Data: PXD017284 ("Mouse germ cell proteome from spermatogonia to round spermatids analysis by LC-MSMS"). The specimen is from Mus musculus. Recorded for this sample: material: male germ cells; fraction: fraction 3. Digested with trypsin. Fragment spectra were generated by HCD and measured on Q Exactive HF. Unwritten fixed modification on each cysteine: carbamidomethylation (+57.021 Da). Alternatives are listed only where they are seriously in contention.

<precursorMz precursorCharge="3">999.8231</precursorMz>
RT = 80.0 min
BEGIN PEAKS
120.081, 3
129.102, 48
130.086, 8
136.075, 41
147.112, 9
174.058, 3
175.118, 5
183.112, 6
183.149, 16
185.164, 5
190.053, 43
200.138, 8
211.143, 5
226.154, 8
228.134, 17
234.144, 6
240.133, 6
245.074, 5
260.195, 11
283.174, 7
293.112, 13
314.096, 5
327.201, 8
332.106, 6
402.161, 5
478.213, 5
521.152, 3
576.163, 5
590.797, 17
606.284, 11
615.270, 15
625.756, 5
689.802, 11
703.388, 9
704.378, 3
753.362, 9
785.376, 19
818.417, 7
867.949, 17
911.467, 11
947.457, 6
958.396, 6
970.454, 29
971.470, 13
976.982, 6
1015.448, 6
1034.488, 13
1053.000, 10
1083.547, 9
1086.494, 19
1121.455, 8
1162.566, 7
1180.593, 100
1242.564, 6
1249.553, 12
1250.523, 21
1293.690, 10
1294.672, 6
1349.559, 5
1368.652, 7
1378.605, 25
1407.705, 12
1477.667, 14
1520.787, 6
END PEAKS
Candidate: KPPMMSIDDAYEVLNLPIGQGLHDESK
Posterior probability: 99%
Formula: C131H209N33O43S2
Calculated mass: 2996.4623 Da
Precursor error: -5.0 ppm
Backbone bonds with an ion: 16 of 26
Measured neutral mass: 2996.447 Da
Order taken from the database: K1-P2, P3-D9, G19-Q20, G21-L22, D24-E25
Assigned peaks:
BEGIN PEAKS
120.081, 3 (?)
129.102, 48 (y(1)-H2O)
130.086, 8 (y(1)-NH3)
136.075, 41 (Y immonium)
147.112, 9 (y(1))
174.058, 3 (?)
175.118, 5 (?)
183.112, 6 (?)
183.149, 16 (internal-LP-CO)
185.164, 5 (?)
190.053, 43 (?)
200.138, 8 (internal-LN-CO)
211.143, 5 (internal-LP)
226.154, 8 (b(2))
228.134, 17 (internal-LN)
234.144, 6 (y(2))
240.133, 6 (?)
245.074, 5 (internal-DE)
260.195, 11 (?)
283.174, 7 (?)
293.112, 13 (internal-YE)
314.096, 5 (internal-DES-H2O)
327.201, 8 (internal-VLN)
332.106, 6 (internal-DES)
402.161, 5 (?)
478.213, 5 (y(4))
521.152, 3 (?)
576.163, 5 (?)
590.797, 17 (y(11)++)
606.284, 11 (?)
615.270, 15 (y(5))
625.756, 5 (?)
689.802, 11 (b(12)++)
703.388, 9 (?)
704.378, 3 (?)
753.362, 9 (?)
785.376, 19 (y(7))
818.417, 7 (?)
867.949, 17 (?)
911.467, 11 (?)
947.457, 6 (?)
958.396, 6 (?)
970.454, 29 (y(9))
971.470, 13 (?)
976.982, 6 (?)
1015.448, 6 (b(9))
1034.488, 13 (?)
1053.000, 10 (?)
1083.547, 9 (y(10))
1086.494, 19 (b(10))
1121.455, 8 (?)
1162.566, 7 (y(11)-H2O)
1180.593, 100 (y(11))
1242.564, 6 (?)
1249.553, 12 (b(11))
1250.523, 21 (?)
1293.690, 10 (y(12))
1294.672, 6 (?)
1349.559, 5 (?)
1368.652, 7 (?)
1378.605, 25 (b(12))
1407.705, 12 (y(13))
1477.667, 14 (b(13))
1520.787, 6 (y(14))
END PEAKS